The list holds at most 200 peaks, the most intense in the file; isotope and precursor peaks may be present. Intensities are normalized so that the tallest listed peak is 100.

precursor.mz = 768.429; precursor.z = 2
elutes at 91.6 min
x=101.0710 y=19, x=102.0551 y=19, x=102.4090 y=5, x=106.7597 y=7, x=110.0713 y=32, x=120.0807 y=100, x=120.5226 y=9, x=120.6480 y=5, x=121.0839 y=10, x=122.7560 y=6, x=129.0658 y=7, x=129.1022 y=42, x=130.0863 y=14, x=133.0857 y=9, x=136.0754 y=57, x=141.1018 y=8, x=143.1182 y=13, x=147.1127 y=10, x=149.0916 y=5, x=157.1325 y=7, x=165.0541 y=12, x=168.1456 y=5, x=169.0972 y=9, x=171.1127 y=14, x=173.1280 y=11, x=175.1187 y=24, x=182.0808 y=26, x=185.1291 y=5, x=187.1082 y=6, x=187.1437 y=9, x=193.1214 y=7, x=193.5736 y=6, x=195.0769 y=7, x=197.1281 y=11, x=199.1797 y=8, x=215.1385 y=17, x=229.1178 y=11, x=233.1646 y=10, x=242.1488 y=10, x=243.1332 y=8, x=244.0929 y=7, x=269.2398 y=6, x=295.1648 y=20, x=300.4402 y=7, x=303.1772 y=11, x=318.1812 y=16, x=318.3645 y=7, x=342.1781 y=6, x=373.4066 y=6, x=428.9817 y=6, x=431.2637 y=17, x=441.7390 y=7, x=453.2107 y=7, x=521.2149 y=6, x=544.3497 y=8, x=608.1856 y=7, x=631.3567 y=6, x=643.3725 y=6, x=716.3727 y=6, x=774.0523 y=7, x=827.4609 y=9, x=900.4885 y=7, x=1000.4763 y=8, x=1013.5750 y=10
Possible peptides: {"AVFLLQNNLVELY": "99%"}
Backbone bonds with an ion: 8 of 12
Protein match: WD repeat-containing protein 3 (Wdr3, Q8BHB4)
Position in protein: 379-391
Taxon: Mus musculus
Cleavage: one end was not made by the enzyme
Order not shown by the fragments: A1-V2, Q6-N8, V10-E11
Assigned peaks: 101.07 (Q immonium), 102.06 (E immonium), 120.08 (F immonium), 121.08 (F immonium 13C), 136.08 (Y immonium), 143.12 (a2), 171.11 (b2), 182.08 (y1), 295.16 (y2), 318.18 (b3), 342.18 (NNL internal), 431.26 (b4), 544.35 (b5), 900.49 (b8), 1013.58 (b9)

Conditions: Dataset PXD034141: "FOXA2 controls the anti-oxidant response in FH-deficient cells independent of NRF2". This sample is of Mus musculus origin. Recorded for this sample: strain: Fh1fl/fl cell line; material: cells; genotype: wild type (Fh1 floxed); time: 48 hours culture; extract: RIME immunoprecipitation, on-bead tryptic digest. Digest: trypsin. Peptides were fragmented with HCD and the spectra were recorded on Q Exactive HF.